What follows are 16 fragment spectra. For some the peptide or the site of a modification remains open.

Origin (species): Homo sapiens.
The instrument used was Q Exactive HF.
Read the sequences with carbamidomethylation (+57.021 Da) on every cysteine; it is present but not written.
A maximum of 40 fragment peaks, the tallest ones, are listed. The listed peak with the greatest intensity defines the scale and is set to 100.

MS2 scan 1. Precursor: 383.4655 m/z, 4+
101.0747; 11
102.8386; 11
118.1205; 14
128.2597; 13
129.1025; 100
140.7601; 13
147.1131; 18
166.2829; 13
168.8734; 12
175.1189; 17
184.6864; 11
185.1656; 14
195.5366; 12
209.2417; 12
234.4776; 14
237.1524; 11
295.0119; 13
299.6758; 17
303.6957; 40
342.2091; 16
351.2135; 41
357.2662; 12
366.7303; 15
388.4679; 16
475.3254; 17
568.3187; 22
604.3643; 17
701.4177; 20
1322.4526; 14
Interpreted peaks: none
Possible identities: none found

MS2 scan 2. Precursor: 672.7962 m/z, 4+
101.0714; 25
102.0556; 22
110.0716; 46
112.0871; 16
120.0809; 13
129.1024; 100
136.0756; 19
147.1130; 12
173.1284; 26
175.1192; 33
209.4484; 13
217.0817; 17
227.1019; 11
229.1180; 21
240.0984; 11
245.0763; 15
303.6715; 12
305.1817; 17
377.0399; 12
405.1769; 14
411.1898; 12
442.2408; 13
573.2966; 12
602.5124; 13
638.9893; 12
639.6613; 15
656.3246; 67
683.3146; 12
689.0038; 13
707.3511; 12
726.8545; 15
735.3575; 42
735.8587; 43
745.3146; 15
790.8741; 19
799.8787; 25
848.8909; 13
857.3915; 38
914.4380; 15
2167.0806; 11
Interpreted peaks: none
Possible identities: no reliable match

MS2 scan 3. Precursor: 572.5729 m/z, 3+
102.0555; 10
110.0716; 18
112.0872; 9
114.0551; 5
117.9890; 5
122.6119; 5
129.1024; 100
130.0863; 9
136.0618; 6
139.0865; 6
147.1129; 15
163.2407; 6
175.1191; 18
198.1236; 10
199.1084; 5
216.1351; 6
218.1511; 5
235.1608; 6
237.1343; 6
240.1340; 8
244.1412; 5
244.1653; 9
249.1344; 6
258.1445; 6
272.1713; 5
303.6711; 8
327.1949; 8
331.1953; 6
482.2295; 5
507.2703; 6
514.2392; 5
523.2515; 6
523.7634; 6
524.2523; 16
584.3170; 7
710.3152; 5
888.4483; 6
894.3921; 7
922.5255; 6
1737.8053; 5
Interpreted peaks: none
Possible identities: no peptide assigned

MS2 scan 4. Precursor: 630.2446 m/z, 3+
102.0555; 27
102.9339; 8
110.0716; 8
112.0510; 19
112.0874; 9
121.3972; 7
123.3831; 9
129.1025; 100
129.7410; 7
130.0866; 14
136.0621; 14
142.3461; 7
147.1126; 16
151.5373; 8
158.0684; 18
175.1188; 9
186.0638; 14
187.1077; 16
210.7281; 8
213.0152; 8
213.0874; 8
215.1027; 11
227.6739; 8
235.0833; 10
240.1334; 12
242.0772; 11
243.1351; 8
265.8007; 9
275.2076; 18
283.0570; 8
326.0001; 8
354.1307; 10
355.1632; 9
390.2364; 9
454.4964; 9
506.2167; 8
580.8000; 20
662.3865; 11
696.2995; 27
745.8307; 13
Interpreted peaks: none
Possible identities: not identified

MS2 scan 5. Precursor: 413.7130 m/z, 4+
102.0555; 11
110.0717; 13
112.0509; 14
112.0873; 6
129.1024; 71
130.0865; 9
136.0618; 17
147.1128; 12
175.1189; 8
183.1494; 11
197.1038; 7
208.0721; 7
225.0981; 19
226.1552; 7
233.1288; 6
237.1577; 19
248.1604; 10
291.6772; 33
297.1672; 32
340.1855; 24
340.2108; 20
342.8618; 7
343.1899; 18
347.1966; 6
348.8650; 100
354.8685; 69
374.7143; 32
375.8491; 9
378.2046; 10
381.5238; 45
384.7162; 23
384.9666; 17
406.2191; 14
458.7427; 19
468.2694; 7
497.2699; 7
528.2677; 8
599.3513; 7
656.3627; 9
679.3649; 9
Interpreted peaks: none
Possible identities: not identified

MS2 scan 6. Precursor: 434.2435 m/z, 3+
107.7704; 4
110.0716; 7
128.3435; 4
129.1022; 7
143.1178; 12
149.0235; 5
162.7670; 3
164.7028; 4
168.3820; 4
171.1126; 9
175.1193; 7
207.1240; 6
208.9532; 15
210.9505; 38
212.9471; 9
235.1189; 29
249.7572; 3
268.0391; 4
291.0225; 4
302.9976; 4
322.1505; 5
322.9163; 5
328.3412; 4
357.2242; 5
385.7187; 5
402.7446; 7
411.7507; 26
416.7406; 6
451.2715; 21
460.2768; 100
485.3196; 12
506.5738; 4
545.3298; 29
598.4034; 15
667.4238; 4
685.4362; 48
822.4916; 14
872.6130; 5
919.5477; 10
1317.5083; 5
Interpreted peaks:
- y1 +R, 175.1193
- b2 +IG, 171.1126
- y3-H3PO4, 357.2242
- y4-H3PO4, 485.3196
- y5-H3PO4, 598.4034
- y6-H3PO4, 685.4362
- y7-H3PO4, 822.4916
- y7-H3PO4++, 411.7507
- y8-H3PO4, 919.5477
- y8-H3PO4++, 460.2768
- y10-H3PO4++, 545.3298
- a2, 143.1178
- int(PH-CO), 207.1240
- int(PH), 235.1189
- int(PHS), 322.1505
- H immonium, 110.0716
Possible identities: {"IGLPHSIKLS(+79.97)R": 0.99}
Protein: RNA-binding protein 39 (RBM39, Q14498)

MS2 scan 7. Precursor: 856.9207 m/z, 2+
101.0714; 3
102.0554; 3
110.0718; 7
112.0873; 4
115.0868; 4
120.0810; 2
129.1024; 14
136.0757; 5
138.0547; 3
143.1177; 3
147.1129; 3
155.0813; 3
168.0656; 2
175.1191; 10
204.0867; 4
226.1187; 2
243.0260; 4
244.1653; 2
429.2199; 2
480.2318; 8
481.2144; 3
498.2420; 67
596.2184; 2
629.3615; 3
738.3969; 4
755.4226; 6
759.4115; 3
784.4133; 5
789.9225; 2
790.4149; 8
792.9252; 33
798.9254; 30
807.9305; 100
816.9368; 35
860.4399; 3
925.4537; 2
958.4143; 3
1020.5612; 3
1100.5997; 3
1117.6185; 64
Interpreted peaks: none
Possible identities: not identified

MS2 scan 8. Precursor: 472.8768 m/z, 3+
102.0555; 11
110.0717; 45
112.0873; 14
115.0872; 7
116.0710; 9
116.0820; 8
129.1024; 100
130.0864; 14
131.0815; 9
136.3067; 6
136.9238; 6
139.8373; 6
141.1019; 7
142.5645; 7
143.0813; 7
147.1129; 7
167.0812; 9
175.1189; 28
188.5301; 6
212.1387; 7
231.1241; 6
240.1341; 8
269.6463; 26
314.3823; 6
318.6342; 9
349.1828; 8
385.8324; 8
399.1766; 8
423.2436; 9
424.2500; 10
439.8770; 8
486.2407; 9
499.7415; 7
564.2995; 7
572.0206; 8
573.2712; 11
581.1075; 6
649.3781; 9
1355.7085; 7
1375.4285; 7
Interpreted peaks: none
Possible identities: unassigned

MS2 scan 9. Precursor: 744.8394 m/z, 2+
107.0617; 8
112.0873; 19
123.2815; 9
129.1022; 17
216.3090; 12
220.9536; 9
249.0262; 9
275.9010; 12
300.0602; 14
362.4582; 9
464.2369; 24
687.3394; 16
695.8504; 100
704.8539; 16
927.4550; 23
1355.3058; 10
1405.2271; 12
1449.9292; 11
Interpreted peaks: none
Possible identities: not identified

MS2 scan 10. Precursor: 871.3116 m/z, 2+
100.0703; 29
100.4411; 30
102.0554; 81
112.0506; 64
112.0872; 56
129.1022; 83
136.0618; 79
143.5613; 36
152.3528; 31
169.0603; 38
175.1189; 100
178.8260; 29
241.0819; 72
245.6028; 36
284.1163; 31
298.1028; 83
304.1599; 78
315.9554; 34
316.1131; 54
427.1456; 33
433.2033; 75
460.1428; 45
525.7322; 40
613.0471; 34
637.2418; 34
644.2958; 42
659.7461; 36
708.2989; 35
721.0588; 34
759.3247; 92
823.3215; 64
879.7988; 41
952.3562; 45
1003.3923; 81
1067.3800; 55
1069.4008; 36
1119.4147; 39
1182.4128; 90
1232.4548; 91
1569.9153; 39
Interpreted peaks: none
Possible identities: no reliable match

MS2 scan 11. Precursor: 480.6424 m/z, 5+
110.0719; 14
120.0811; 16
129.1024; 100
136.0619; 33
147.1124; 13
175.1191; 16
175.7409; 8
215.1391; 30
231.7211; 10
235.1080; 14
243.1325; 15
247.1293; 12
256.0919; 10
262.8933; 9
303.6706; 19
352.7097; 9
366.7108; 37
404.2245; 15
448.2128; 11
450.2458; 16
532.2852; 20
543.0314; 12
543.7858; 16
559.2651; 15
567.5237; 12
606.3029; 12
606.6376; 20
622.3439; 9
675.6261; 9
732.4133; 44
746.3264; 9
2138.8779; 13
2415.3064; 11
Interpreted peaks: none
Possible identities: unknown

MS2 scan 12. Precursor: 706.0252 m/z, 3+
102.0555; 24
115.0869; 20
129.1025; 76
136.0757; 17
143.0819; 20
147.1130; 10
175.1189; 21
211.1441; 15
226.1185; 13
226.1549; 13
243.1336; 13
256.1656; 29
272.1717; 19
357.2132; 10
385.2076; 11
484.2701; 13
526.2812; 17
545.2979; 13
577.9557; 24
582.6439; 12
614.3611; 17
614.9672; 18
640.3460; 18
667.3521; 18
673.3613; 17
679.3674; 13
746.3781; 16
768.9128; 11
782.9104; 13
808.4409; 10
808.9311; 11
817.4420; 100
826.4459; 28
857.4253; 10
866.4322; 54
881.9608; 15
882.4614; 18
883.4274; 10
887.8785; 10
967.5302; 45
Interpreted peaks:
- y1 +R, 175.1189
- y2 +P, 272.1717
- y6, 614.3611
- y9 +PQQ, 967.5302
- y9++, 484.2701
- b2 +AA, 143.0819
- b3 +L, 256.1656
- b4 +E, 385.2076
- y12-H3PO4++, 640.3460
- y14-H3PO4++, 768.9128
- y16-H3PO4++, 881.9608
- b10-H3PO4++, 526.2812
- b14-H3PO4++, 746.3781
- a2, 115.0869
- a4, 357.2132
- parent-H3PO4+++, 673.3613
- int(LP), 211.1441
- int(PQ), 226.1185
- int(PK), 226.1549
- int(LE), 243.1336
- E immonium, 102.0555
- y16-H3PO4++ isotope, 882.4614
Possible identities: {"AALEPKESRS(+79.97)PQQSAALPR": 0.90, "AALEPKES(+79.97)RSPQQSAALPR": 0.10}
Localization is not certain.
Protein: Condensin-2 complex subunit H2 (NCAPH2, Q6IBW4)

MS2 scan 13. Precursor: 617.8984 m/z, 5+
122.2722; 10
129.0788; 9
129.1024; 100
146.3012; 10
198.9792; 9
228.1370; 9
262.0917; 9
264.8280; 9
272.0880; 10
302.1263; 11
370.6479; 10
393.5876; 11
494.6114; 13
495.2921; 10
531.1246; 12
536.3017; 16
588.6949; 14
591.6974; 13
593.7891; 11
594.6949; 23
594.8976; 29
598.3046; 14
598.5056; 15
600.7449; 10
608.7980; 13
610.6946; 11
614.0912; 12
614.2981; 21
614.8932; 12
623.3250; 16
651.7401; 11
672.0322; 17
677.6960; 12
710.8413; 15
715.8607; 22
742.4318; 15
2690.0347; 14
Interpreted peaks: none
Possible identities: unassigned

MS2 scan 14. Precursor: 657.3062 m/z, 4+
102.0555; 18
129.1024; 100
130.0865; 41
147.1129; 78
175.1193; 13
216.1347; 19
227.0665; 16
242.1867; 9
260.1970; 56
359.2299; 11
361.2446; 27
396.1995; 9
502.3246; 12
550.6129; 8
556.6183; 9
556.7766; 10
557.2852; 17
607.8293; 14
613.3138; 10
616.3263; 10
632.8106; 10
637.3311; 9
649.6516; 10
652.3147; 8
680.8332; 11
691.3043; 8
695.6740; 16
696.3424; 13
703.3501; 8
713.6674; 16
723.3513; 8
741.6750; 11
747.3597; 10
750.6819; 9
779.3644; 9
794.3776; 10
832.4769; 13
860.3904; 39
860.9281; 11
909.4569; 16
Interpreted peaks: none
Possible identities: not identified

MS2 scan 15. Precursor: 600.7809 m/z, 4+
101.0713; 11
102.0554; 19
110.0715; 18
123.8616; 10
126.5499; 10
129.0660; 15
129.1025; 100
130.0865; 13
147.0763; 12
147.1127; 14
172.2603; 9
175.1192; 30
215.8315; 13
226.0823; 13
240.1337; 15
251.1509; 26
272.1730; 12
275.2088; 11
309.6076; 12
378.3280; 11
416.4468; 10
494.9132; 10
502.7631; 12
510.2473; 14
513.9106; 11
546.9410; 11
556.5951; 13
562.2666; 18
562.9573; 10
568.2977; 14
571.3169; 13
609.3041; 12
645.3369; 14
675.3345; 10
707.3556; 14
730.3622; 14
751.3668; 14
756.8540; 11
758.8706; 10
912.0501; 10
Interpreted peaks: none
Possible identities: unknown

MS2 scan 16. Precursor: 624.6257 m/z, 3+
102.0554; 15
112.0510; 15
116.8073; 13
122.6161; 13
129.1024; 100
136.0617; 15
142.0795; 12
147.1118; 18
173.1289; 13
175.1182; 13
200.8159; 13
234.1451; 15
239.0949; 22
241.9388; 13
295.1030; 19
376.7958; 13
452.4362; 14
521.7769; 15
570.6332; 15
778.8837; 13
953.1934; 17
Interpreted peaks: none
Possible identities: no peptide assigned